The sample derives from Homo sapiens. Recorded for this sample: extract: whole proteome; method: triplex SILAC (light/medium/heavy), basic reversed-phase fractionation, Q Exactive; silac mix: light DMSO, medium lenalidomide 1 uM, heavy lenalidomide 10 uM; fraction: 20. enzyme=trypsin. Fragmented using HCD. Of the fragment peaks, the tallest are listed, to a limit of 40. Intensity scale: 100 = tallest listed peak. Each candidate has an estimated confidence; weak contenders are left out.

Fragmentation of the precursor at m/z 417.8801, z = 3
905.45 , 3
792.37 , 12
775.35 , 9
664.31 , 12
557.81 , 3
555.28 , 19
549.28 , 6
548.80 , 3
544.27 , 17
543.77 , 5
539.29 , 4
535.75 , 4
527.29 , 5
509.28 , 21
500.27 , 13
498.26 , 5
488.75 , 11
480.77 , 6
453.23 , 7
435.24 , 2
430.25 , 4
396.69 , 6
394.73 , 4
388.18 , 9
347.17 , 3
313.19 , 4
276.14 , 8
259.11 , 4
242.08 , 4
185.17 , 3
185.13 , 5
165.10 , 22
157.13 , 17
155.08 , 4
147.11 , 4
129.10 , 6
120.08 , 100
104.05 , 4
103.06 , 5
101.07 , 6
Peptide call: FQALQDNC(cam)KK
Confidence: high, 99%
Molecular formula: C53H86N16O17S; Calculated mass: 1250.6078 Da; Precursor mass error: +8.5 ppm; Bonds covered: 7 of 9; Species: Homo sapiens
Annotated peaks:
905.45 , 3 (y7)
792.37 , 12 (y6)
775.35 , 9 (y6-NH3)
664.31 , 12 (y5)
557.81 , 3 (unassigned)
555.28 , 19 (unassigned)
549.28 , 6 (y4)
548.80 , 3 (unassigned)
544.27 , 17 (y9-NH3 2+)
543.77 , 5 (y9-H2O 2+)
539.29 , 4 (unassigned)
535.75 , 4 (unassigned)
527.29 , 5 (unassigned)
509.28 , 21 (unassigned)
500.27 , 13 (unassigned)
498.26 , 5 (unassigned)
488.75 , 11 (y8 2+)
480.77 , 6 (unassigned)
453.23 , 7 (y7 2+)
435.24 , 2 (y3)
430.25 , 4 (unassigned)
396.69 , 6 (y6 2+)
394.73 , 4 (unassigned)
388.18 , 9 (y6-NH3 2+)
347.17 , 3 (b3)
313.19 , 4 (QAL internal)
276.14 , 8 (b2)
259.11 , 4 (b2-NH3)
242.08 , 4 (unassigned)
185.17 , 3 (unassigned)
185.13 , 5 (AL internal)
165.10 , 22 (unassigned)
157.13 , 17 (AL-CO internal)
155.08 , 4 (unassigned)
147.11 , 4 (y1)
129.10 , 6 (y1-H2O)
120.08 , 100 (imm F)
104.05 , 4 (unassigned)
103.06 , 5 (unassigned)
101.07 , 6 (imm Q)